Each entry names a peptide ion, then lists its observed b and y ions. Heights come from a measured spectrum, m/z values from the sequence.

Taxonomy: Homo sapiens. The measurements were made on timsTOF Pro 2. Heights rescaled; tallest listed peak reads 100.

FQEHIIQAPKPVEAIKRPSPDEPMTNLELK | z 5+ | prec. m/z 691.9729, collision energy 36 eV
260.197 27.3 y2
276.134 29.5 b2
359.211 79.5 y6²⁺
389.239 69.3 y3
405.177 100.0 b3
448.735 23.9 b7²⁺
473.257 35.2 y8²⁺
502.324 36.4 y4
542.236 53.4 b4
616.366 71.6 y5
655.320 27.3 b5
717.414 76.1 y6
768.404 45.5 b6
848.455 84.1 y7
851.470 29.5 b15²⁺
877.959 26.1 y15²⁺
896.462 40.9 b7
945.507 11.4 y8
967.500 78.4 b8
1074.550 36.4 y9
1132.601 71.6 y20²⁺
1191.650 12.5 b21²⁺
1286.630 28.4 y11

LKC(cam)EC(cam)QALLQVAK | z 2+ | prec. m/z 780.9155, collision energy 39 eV
218.150 69.2 y2
317.218 100.0 y3
402.217 70.3 b3
445.277 31.9 y4
531.260 13.2 b4
558.361 86.8 y5
671.445 37.4 y6
691.290 84.6 b5
742.482 31.9 y7
870.541 72.5 y8
1003.470 27.5 b8
1030.571 12.1 y9
1116.554 11.0 b9
1159.614 11.0 y10
1319.645 27.5 y11

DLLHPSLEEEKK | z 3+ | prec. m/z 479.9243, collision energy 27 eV
240.134 50.6 b4²⁺
275.208 25.9 y2
479.261 54.1 b4
480.256 47.1 y8²⁺
533.293 14.1 y4
548.785 71.8 y9²⁺
605.327 68.2 y10²⁺
646.330 11.8 b11²⁺
661.869 55.3 y11²⁺
662.336 100.0 y5
663.346 27.1 b6
959.504 64.7 y8

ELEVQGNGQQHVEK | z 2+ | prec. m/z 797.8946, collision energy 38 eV
243.134 33.1 b2
276.155 33.1 y2
372.177 100.0 b3
375.224 32.5 y3
471.245 61.5 b4
512.283 15.4 y4
599.304 27.2 b5
640.341 25.4 y5
825.421 36.1 y7
939.464 12.4 y8
996.486 6.5 y9
1124.544 14.8 y10
1220.565 23.1 b11
1223.613 40.2 y11
1319.634 13.0 b12
1448.676 11.8 b13

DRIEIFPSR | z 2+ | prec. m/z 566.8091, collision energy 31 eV
619.356 100.0 y5
627.346 60.5 b5
748.399 18.3 y6
774.414 56.3 b6
861.483 14.1 y7
958.499 16.9 b8

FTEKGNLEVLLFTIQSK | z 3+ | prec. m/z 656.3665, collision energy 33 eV
362.205 75.0 y6²⁺
460.230 36.8 b8²⁺
475.287 44.1 y4
723.404 57.4 y6
790.409 30.9 b7
836.488 100.0 y7
919.452 17.7 b8
1048.640 48.5 y9

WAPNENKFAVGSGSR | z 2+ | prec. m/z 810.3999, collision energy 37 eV
258.124 58.2 b2
319.172 40.9 y3
463.226 54.5 y5
598.262 40.0 b5
633.331 100.0 y7
780.400 53.6 y8
908.495 57.3 y9
1022.538 38.2 y10
1362.676 61.8 y13